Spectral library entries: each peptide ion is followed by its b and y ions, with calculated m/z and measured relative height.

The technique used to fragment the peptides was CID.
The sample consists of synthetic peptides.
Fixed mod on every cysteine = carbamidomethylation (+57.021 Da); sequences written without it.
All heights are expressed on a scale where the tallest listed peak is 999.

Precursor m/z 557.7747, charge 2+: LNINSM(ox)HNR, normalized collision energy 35
x:175.119 i:72 ann:y1
x:228.134 i:688 ann:b2
x:287.132 i:11 ann:y4^2
x:289.162 i:264 ann:y2
x:330.648 i:36 ann:y5^2
x:341.218 i:145 ann:b3
x:387.669 i:141 ann:y6^2
x:413.697 i:20 ann:b7^2
x:426.221 i:321 ann:y3
x:444.211 i:841 ann:y7^2
x:455.261 i:97 ann:b4
x:501.233 i:460 ann:y8^2
x:542.293 i:198 ann:b5
x:573.256 i:133 ann:y4
x:660.288 i:403 ann:y5
x:689.329 i:58 ann:b6
x:774.331 i:999 ann:y6
x:826.388 i:211 ann:b7
x:887.415 i:412 ann:y7
x:940.431 i:110 ann:b8
x:1001.458 i:31 ann:y8

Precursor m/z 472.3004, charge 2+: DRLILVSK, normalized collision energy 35
x:147.113 i:48 ann:y1
x:234.145 i:258 ann:y2
x:249.655 i:1 ann:b4^2
x:272.135 i:20 ann:b2
x:280.194 i:1 ann:y5^2
x:306.197 i:2 ann:b5^2
x:333.213 i:82 ann:y3
x:355.732 i:9 ann:b6^2
x:385.219 i:28 ann:b3
x:399.248 i:21 ann:b7^2
x:414.787 i:999 ann:y7^2
x:446.297 i:65 ann:y4
x:498.303 i:80 ann:b4
x:559.381 i:19 ann:y5
x:611.388 i:214 ann:b5
x:672.465 i:55 ann:y6
x:710.456 i:671 ann:b6
x:797.488 i:271 ann:b7

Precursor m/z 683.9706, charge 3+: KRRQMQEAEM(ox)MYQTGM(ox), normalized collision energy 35
x:221.156 i:1 ann:b3^2
x:223.075 i:61 ann:y2
x:285.185 i:3 ann:b4^2
x:285.203 i:3 ann:b2
x:324.122 i:115 ann:y3
x:350.705 i:4 ann:b5^2
x:414.735 i:14 ann:b6^2
x:441.304 i:4 ann:b3
x:452.181 i:20 ann:y4
x:479.256 i:59 ann:b7^2
x:514.775 i:32 ann:b8^2
x:569.363 i:8 ann:b4
x:579.296 i:165 ann:b9^2
x:615.244 i:42 ann:y5
x:652.814 i:106 ann:b10^2
x:700.404 i:4 ann:b5
x:718.334 i:221 ann:b11^2
x:746.285 i:3 ann:y6
x:799.865 i:265 ann:b12^2
x:828.462 i:12 ann:b6
x:863.895 i:999 ann:b13^2
x:883.354 i:23 ann:y14^2
x:893.320 i:51 ann:y7
x:914.419 i:234 ann:b14^2
x:942.929 i:708 ann:b15^2
x:957.505 i:5 ann:b7
x:961.405 i:22 ann:y15^2
x:1022.363 i:5 ann:y8
x:1028.542 i:1 ann:b8
x:1093.400 i:5 ann:y9
x:1157.584 i:3 ann:b9
x:1222.443 i:3 ann:y10
x:1481.542 i:1 ann:y12

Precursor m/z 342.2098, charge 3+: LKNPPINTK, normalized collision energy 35
x:147.113 i:33 ann:y1
x:178.618 i:7 ann:b3^2
x:181.605 i:14 ann:y3^2
x:227.145 i:43 ann:b4^2
x:238.147 i:2 ann:y4^2
x:242.186 i:260 ann:b2
x:248.160 i:53 ann:y2
x:275.671 i:283 ann:b5^2
x:286.674 i:105 ann:y5^2
x:332.213 i:218 ann:b6^2
x:335.200 i:999 ann:y6^2
x:356.229 i:271 ann:b3
x:362.203 i:739 ann:y3
x:389.235 i:24 ann:b7^2
x:392.222 i:459 ann:y7^2
x:439.758 i:36 ann:b8^2
x:453.282 i:175 ann:b4
x:456.269 i:673 ann:y8^2
x:475.287 i:507 ann:y4
x:550.335 i:77 ann:b5
x:572.340 i:288 ann:y5
x:663.419 i:16 ann:b6
x:669.393 i:34 ann:y6
x:783.436 i:5 ann:y7

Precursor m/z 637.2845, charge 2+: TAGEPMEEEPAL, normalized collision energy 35
x:203.139 i:36 ann:y2
x:230.114 i:19 ann:b3
x:300.192 i:485 ann:y3
x:359.156 i:269 ann:b4
x:429.234 i:203 ann:y4
x:456.209 i:13 ann:b5
x:558.277 i:288 ann:y5
x:587.249 i:201 ann:b6
x:687.320 i:150 ann:y6
x:716.292 i:325 ann:b7
x:818.360 i:18 ann:y7
x:845.335 i:391 ann:b8
x:915.413 i:620 ann:y8
x:974.377 i:999 ann:b9
x:1044.455 i:12 ann:y9
x:1071.430 i:19 ann:b10
x:1101.477 i:7 ann:y10
x:1142.467 i:371 ann:b11

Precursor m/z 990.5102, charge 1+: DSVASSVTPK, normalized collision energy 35
x:302.135 i:21 ann:b3
x:345.213 i:325 ann:y3
x:373.172 i:75 ann:b4
x:444.282 i:83 ann:y4
x:460.204 i:62 ann:b5
x:531.314 i:159 ann:y5
x:547.236 i:58 ann:b6
x:618.346 i:241 ann:y6
x:646.304 i:62 ann:b7
x:689.383 i:193 ann:y7
x:747.352 i:419 ann:b8
x:788.451 i:75 ann:y8
x:844.405 i:43 ann:b9
x:875.483 i:999 ann:y9

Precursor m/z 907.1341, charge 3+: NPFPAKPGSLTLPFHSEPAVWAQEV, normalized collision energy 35
x:328.182 i:25 ann:b6^2
x:359.171 i:125 ann:b3
x:375.187 i:123 ann:y3
x:446.225 i:220 ann:y4
x:456.224 i:17 ann:b4
x:505.277 i:14 ann:b10^2
x:527.261 i:58 ann:b5
x:612.343 i:193 ann:b12^2
x:632.304 i:999 ann:y5
x:655.356 i:80 ann:b6
x:660.869 i:31 ann:b13^2
x:700.336 i:13 ann:y12^2
x:731.372 i:153 ann:y6
x:734.403 i:47 ann:b14^2
x:748.862 i:58 ann:y13^2
x:752.409 i:108 ann:b7
x:802.409 i:180 ann:y7
x:802.933 i:180 ann:b15^2
x:809.430 i:124 ann:b8
x:846.449 i:57 ann:b16^2
x:896.462 i:53 ann:b9
x:899.462 i:301 ann:y8
x:910.970 i:144 ann:b17^2
x:955.986 i:50 ann:y17^2
x:959.497 i:79 ann:b18^2
x:984.497 i:7 ann:y18^2
x:995.015 i:298 ann:b19^2
x:1009.547 i:63 ann:b10
x:1028.505 i:16 ann:y9
x:1033.023 i:126 ann:y19^2
x:1097.071 i:56 ann:y20^2
x:1110.594 i:36 ann:b11
x:1223.678 i:159 ann:b12
x:1252.596 i:110 ann:y11
x:1254.650 i:107 ann:y23^2
x:1303.176 i:53 ann:y24^2
x:1399.664 i:6 ann:y12
x:1467.799 i:6 ann:b14
x:1496.717 i:85 ann:y13
x:1604.858 i:4 ann:b15
x:1917.986 i:7 ann:b18
x:1989.023 i:4 ann:b19

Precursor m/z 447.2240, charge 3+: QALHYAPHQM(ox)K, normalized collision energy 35
x:147.113 i:24 ann:y1
x:200.103 i:32 ann:b2
x:280.136 i:36 ann:y4^2
x:294.148 i:26 ann:y2
x:307.158 i:33 ann:b5^2
x:313.187 i:33 ann:b3
x:328.663 i:999 ann:y5^2
x:364.181 i:142 ann:y6^2
x:391.203 i:10 ann:b7^2
x:422.207 i:109 ann:y3
x:445.713 i:110 ann:y7^2
x:450.246 i:17 ann:b4
x:459.733 i:12 ann:b8^2
x:514.243 i:422 ann:y8^2
x:523.762 i:28 ann:b9^2
x:559.266 i:40 ann:y4
x:570.785 i:263 ann:y9^2
x:597.280 i:351 ann:b10^2
x:606.303 i:165 ann:y10^2
x:613.309 i:22 ann:b5
x:656.318 i:507 ann:y5
x:684.346 i:50 ann:b6
x:727.356 i:35 ann:y6
x:781.399 i:2 ann:b7
x:890.419 i:19 ann:y7

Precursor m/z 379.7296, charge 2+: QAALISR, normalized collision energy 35
x:175.119 i:103 ann:y1
x:200.103 i:112 ann:b2
x:244.663 i:21 ann:y4^2
x:262.151 i:999 ann:y2
x:271.140 i:42 ann:b3
x:280.182 i:66 ann:y5^2
x:315.700 i:10 ann:y6^2
x:375.235 i:548 ann:y3
x:384.224 i:1 ann:b4
x:488.319 i:111 ann:y4
x:497.308 i:20 ann:b5
x:559.356 i:178 ann:y5
x:584.340 i:6 ann:b6
x:630.393 i:21 ann:y6